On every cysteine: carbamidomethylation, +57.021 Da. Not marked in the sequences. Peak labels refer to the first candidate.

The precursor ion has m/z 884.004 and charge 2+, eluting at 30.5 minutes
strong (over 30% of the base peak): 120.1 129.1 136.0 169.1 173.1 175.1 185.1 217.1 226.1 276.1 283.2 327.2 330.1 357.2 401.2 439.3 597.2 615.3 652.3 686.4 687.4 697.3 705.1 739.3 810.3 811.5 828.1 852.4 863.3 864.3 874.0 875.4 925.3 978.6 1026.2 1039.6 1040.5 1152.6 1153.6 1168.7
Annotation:
* 217.1 = b2
* 330.1 = b3
* 1152.6 = y10
* 1039.6 = y9
* 597.2 = b6-H2O
* 401.2 = y3
* 175.1 = y1
* 1153.6 = y10 M+1
* 1040.5 = y9 M+1
* 925.3 = y8
* 1168.7 = b11
* 615.3 = b6
Matches:
1. SEILTAINDNPVVIIR | near certain
Molecular formula: C78H135N21O25; Theoretical neutral mass: 1765.9938 Da; Protein: Dosage compensation regulator mle (mle, P24785); Position in protein: 391-406; Organism: Drosophila melanogaster; Observed mass: 1765.993 Da

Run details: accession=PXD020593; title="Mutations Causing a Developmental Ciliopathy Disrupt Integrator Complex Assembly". The study's record names Drosophila melanogaster and Homo sapiens. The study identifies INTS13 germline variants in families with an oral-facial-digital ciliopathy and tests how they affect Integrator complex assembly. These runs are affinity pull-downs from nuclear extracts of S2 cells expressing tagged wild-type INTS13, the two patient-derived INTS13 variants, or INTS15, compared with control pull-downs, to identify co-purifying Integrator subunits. Proteolysis: trypsin. For these measurements the instrument was Orbitrap Fusion. Expect fragment mass errors of up to 0.5 m/z.